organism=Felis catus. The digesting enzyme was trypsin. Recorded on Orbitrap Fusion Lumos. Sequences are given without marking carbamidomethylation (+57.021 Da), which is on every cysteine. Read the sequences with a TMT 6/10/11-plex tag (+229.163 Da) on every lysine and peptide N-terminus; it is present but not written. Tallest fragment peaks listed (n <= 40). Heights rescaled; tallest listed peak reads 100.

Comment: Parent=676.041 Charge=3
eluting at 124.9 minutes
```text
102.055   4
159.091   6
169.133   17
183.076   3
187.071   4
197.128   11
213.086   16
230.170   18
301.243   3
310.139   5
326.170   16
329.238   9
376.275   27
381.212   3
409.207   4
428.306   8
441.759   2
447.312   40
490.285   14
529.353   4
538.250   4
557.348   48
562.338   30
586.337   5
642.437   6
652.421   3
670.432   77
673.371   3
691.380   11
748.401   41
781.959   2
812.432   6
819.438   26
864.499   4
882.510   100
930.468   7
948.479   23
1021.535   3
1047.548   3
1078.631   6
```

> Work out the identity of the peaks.
ion	m/z
y1 +K	376.275
y2 +A	447.312
y3 +D	562.338
y4 +E	691.380
y5 +G	748.401
y6 +A	819.438
y7 +E	948.479
y8 +V	1047.548
b1 +V	329.238
b2 +V	428.306
b3 +E	557.348
b4 +I	670.432
b6 +PD	882.510
b8 +PV	1078.631
y4-H2O	673.371
y7-H2O	930.468
b4-H2O	652.421
b6-H2O	864.499
a1	301.243
a3	529.353
a4	642.437
internal-PV-CO	169.133
internal-GE	187.071
internal-PV	197.128
internal-PD	213.086
internal-PDP	310.139
internal-IPD	326.170
internal-PDPV	409.207
internal-PDPVE	538.250
imm. E	102.055
tag ion	230.170

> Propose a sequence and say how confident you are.
VVEIPDPVEAGEDAK - near certain, 99%

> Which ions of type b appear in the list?
b1, b2, b3, b4, b6 and b8.

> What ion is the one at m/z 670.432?
mz=670.432; ion=b4; description=the first 4 residues (VVEI), charge 1+